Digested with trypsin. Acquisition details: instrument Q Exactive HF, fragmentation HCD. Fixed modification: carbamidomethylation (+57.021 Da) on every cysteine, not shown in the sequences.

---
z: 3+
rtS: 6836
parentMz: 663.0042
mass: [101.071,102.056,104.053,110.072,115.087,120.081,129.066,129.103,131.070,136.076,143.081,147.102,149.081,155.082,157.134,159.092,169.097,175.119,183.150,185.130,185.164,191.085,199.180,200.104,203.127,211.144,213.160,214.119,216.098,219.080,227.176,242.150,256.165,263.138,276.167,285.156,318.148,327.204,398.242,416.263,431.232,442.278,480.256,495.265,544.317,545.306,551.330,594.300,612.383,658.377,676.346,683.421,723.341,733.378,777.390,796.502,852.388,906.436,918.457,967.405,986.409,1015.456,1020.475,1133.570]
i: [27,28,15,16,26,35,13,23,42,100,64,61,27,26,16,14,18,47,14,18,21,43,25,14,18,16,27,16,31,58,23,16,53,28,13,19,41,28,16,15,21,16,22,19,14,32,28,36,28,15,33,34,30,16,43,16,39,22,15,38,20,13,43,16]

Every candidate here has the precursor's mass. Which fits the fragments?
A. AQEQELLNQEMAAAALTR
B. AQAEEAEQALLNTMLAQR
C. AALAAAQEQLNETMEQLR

Candidate C. b and y ions matched: 3 for A, 2 for B and 12 for C.

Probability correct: 99%
Ions assigned: 175.119: y1, 416.263: y3, 545.306: y4, 676.346: y5, 777.390: y6, 906.436: y7, 1020.475: y8, 1133.570: y9, 143.081: b2, 256.165: b3, 327.204: b4, 398.242: b5, 115.087: a2, 214.119: AAA internal, 101.071: imm Q, 102.056: imm E, 104.053: imm M